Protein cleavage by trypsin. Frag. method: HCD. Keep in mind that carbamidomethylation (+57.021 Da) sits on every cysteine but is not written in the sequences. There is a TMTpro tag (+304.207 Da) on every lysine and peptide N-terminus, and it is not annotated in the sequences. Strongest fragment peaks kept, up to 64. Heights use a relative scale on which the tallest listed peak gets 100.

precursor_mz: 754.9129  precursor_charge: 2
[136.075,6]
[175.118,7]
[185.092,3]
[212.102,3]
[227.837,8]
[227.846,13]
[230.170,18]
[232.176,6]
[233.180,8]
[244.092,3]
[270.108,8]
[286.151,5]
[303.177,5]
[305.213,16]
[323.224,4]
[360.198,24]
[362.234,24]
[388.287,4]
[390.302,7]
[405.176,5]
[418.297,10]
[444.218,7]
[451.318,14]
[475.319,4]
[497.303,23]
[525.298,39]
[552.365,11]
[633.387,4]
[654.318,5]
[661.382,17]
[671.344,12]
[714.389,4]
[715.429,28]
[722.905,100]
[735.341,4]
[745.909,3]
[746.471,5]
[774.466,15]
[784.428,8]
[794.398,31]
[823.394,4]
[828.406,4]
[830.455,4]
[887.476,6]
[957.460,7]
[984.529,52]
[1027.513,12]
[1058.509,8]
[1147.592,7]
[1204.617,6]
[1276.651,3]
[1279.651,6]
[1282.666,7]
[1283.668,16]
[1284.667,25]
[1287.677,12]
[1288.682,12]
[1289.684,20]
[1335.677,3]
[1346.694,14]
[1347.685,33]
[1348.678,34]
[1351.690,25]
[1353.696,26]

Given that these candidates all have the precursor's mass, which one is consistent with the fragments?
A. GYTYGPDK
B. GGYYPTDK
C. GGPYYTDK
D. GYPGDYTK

D, GYPGDYTK. Matched ions (b and y): 6 for A, 4 for B, 5 for C and 12 for D.

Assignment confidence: 99%
Fragment matches: {"451.318": "y1", "552.365": "y2", "715.429": "y3", "830.455": "y4", "887.476": "y5", "984.529": "y6", "1147.592": "y7", "362.234": "b1", "525.298": "b2", "794.398": "b5", "957.460": "b6", "1058.509": "b7", "497.303": "a2", "745.909": "p-H2O²⁺", "270.108": "int PGD", "136.075": "Y immonium", "305.213": "whole tag"}